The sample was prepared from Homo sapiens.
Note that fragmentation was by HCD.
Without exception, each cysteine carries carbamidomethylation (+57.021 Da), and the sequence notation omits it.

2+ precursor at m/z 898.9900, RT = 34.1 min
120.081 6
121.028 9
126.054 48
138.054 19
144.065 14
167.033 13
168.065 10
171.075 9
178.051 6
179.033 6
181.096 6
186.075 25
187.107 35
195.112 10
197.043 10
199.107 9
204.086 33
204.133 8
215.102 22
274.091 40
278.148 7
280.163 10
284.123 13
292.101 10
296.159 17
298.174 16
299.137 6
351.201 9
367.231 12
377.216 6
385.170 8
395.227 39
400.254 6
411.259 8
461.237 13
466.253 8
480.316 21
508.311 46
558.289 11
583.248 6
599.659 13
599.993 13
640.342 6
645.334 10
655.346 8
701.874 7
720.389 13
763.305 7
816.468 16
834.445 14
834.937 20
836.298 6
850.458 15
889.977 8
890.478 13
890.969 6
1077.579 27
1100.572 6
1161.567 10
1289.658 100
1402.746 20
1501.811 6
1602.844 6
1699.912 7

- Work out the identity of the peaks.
    204.133 y2
  400.254 y4
  816.468 y7
  1077.579 y9
  1289.658 y11
  645.334 y11^2
  1402.746 y12
  701.874 y12^2
  1501.811 y13
  1602.844 y14
  1699.912 y15
  850.458 y15^2
  195.112 b2
  296.159 b3
  395.227 b4
  508.311 b5
  720.389 b7
  187.107 y2-NH3
  278.148 b3-H2O
  377.216 b4-H2O
  367.231 a4
  480.316 a5
  889.977 precursor-H2O^2
  890.478 precursor-NH3^2
  181.096 internal-PT-H2O
  199.107 internal-PT
  280.163 internal-PTV-H2O
  298.174 internal-PTV
  411.259 internal-PTVL
  120.081 immonium F

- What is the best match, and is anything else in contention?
  PPTVLPDNFPRYPVGK
Confidence in the match: 0.99